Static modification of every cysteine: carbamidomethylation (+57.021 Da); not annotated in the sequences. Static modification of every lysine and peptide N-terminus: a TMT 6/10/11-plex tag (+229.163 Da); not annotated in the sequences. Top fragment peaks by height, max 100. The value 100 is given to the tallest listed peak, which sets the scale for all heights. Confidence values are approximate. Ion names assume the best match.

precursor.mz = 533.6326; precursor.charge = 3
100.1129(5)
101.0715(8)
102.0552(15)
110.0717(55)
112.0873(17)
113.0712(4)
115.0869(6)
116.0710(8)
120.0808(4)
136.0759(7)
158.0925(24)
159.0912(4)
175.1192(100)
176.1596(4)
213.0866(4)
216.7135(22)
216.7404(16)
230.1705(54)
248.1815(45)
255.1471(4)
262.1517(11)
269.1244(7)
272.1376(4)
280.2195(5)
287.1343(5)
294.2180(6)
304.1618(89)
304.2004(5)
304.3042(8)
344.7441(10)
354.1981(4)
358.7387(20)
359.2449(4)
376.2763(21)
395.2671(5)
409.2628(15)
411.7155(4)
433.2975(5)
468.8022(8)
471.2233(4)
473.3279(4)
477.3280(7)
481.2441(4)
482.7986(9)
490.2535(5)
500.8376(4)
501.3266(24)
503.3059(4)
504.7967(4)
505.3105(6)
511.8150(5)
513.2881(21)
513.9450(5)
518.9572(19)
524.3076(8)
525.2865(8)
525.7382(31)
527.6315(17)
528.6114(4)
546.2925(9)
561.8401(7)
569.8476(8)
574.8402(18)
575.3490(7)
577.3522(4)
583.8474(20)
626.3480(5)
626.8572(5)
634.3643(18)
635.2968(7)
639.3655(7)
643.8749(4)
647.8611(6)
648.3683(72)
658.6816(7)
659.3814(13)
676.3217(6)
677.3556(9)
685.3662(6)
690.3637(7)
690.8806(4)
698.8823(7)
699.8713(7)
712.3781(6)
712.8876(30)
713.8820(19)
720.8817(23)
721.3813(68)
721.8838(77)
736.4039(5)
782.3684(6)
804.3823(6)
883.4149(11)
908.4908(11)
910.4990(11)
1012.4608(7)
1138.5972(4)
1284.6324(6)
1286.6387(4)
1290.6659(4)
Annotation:
y1: 175.1192
y2: 304.1618
y5: 635.2968
y6: 782.3684
y7: 883.4149
y8: 1012.4608
b1++: 294.2180
b2++: 358.7387
b3++: 409.2628
b4++: 482.7986
b6++: 583.8474
b7++: 648.3683
b8++: 712.8876
y1-NH3: 158.0925
y2-NH3: 287.1343
b6-H2O++: 574.8402
b7-H2O++: 639.3655
parent-H2O+++: 527.6315
immonium E: 102.0552
immonium R-NH3: 112.0873
immonium F: 120.0808
whole tag: 230.1705
Peptide call: KETFTTEER
Conf.: secure
Formula: C64[13C]8H117N15[15N]2O23
Calculated mass: 1597.8717 Da
Intensity explained: 39%
Backbone bonds with an ion: 7 of 8
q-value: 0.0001
Precursor neutral mass: 1597.876 Da
Stretches of unproven order: none

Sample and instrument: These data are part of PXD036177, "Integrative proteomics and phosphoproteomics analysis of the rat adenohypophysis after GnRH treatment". Sample origin: Rattus norvegicus. Conditions of this sample: material: adenohypophysis; multiplexed conditions: negative control and GnRH (gonadorelin) treated. Digest: trypsin. Instrument and fragmentation method: Q Exactive HF, HCD.